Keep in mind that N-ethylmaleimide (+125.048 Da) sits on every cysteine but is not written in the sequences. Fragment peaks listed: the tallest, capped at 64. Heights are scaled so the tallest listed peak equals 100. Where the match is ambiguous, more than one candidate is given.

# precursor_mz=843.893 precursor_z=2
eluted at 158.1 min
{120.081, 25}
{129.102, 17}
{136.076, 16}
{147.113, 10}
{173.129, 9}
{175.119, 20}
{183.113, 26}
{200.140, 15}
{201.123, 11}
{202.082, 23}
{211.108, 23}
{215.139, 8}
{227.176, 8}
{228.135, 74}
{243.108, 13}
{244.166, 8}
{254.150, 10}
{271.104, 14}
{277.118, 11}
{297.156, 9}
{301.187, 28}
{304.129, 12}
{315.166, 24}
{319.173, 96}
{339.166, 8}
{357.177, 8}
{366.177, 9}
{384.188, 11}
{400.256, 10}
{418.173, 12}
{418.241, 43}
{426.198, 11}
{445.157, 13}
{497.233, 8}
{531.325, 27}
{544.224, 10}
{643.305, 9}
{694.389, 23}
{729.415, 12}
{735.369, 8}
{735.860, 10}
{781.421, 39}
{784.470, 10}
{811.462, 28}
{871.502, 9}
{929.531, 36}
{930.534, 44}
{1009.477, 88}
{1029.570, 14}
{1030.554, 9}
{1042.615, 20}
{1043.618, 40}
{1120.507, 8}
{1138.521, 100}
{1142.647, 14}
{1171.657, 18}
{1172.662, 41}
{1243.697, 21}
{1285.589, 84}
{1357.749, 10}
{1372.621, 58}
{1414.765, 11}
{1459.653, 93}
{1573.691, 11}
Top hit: INSSFECSYLVGSR
Confidence in the match: very high, 99%
Modifications: only the fixed ones
Molecular formula: C73H111N19O25S
Theoretical neutral mass: 1685.7719 Da
Intensity explained: 59%
Bonds covered: 12 of 13
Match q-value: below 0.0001
Measured neutral mass: 1685.771 Da
Fragment ions: 120.081 [F immonium]; 136.076 [Y immonium]; 175.119 [y1]; 200.140 [a2]; 202.082 [internal-NS]; 211.108 [b2-NH3]; 228.135 [b2]; 277.118 [internal-FE]; 297.156 [b3-H2O]; 315.166 [b3]; 319.173 [y3]; 384.188 [b4-H2O]; 418.241 [y4]; 531.325 [y5]; 694.389 [y6]; 781.421 [y7]; 1009.477 [y8]; 1120.507 [y9-H2O]; 1138.521 [y9]; 1285.589 [y10]; 1372.621 [y11]; 1459.653 [y12]; 1573.691 [y13]
Probable second peptide in the scan: ISAGNAELSIETVVGPK, 2+, precursor 842.96. Ions: 147.113 [y1]; 201.123 [b2]; 244.166 [y2]; 301.187 [y3]; 400.256 [y4]; 643.305 [b7]; 729.415 [y7]; 929.531 [y9]; 1042.615 [y10]; 1171.657 [y11]

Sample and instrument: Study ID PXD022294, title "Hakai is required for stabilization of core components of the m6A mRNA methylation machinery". Organism: Drosophila melanogaster. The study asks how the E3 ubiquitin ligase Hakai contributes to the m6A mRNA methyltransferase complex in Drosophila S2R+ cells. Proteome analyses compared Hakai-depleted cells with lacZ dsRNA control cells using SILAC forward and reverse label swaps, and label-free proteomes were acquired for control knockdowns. Recorded for this sample: strain: S2R+; material: cells; genotype: control knockdown (lacZ dsRNA). Digestion enzyme: trypsin. Spectra were acquired by HCD fragmentation; the instrument was Q Exactive Plus.